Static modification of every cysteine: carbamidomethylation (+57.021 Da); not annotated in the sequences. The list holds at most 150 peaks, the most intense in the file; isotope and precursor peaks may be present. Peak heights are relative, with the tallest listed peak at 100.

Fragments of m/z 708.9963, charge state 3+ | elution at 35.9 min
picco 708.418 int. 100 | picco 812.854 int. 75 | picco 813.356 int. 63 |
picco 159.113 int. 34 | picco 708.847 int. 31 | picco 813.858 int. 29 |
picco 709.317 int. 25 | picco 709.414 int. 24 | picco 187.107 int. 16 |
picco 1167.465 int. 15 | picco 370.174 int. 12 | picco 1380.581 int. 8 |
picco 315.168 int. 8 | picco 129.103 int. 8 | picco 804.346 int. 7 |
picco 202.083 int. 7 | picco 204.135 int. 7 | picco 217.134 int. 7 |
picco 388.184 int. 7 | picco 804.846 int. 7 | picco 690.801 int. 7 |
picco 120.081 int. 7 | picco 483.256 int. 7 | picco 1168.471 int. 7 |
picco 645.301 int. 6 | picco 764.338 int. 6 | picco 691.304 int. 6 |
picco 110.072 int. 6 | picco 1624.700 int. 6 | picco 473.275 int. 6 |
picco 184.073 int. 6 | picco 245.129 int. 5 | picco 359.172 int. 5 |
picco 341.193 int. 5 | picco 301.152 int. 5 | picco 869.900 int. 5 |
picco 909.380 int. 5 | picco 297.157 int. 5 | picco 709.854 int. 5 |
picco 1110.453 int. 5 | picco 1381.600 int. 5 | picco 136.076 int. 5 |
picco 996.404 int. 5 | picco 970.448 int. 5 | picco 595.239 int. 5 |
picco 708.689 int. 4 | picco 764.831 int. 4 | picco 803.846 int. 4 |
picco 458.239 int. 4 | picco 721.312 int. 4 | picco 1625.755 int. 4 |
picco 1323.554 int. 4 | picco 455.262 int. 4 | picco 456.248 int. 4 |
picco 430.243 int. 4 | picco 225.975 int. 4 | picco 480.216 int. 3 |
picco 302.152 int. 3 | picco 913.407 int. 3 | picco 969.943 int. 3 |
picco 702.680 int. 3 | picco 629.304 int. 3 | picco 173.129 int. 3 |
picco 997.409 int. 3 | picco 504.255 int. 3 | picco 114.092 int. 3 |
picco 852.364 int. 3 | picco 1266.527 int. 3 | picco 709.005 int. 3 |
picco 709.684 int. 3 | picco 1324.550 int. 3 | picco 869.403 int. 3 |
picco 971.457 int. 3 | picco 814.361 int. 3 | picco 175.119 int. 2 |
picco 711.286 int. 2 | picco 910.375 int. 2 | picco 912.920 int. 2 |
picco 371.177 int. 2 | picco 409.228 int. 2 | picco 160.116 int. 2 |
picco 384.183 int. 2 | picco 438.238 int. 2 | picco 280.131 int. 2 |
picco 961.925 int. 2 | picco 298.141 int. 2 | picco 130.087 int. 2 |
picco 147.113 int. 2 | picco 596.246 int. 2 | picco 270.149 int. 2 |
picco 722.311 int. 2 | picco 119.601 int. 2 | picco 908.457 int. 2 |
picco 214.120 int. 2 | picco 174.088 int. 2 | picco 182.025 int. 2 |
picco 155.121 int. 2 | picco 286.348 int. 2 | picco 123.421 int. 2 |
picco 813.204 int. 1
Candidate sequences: {"SVNSLPFGGVGNSGMGCYHGK": "fairly high, 90%"}
Mods: only the fixed ones
Theoretical neutral mass: 2123.9517 Da
Matched intensity: 62%
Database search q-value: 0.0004
Measured neutral mass: 2123.967 Da
Specificity: one end was not made by the enzyme
Assigned peaks: 147.11 = y1, 204.14 = y2, 341.19 = y3, 504.26 = y4, 721.31 = y6, 852.36 = y7, 909.38 = y8, 996.40 = y9, 1110.45 = y10, 1167.47 = y11, 1266.53 = y12, 1323.55 = y13, 1380.58 = y14, 690.80 = y14++, 764.34 = y15++, 1624.70 = y16, 812.85 = y16++, 869.40 = y17++, 912.92 = y18++, 969.94 = y19++, 187.11 = b2, 301.15 = b3, 388.18 = b4, 129.10 = y1-H2O, 130.09 = y1-NH3, 803.85 = y16-H2O++, 804.35 = y16-NH3++, 370.17 = b4-H2O, 483.26 = b5-H2O, 159.11 = a2, 174.09 = internal-NS-CO, 184.07 = internal-NS-H2O, 202.08 = internal-NS, 214.12 = internal-VN, 217.13 = internal-PF-CO, 245.13 = internal-PF, 297.16 = internal-NSL-H2O, 302.15 = internal-PFG, 315.17 = internal-NSL, 359.17 = internal-PFGG, 458.24 = internal-PFGGV, 110.07 = immonium H, 120.08 = immonium F, 136.08 = immonium Y, 160.12 = a2 isotope, 371.18 = b4-H2O isotope, 691.30 = y14++ isotope, 722.31 = y6 isotope, 804.85 = y16-NH3++ isotope, 813.36 = y16++ isotope, 813.86 = y16++ 2nd isotope, 814.36 = y16++ 3rd isotope, 869.90 = y17++ isotope, 970.45 = y19++ isotope, 997.41 = y9 isotope, 1168.47 = y11 isotope, 1324.55 = y13 isotope

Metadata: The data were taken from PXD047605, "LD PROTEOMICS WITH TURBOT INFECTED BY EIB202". Source organism: Scophthalmus maximus. Recorded for this sample: material: liver lipid droplets; time: 48 hours post-injection; treatment: PBS injection (control). The protein sample was treated with trypsin for digestion. Instrument: Q Exactive HF (fragmentation by HCD).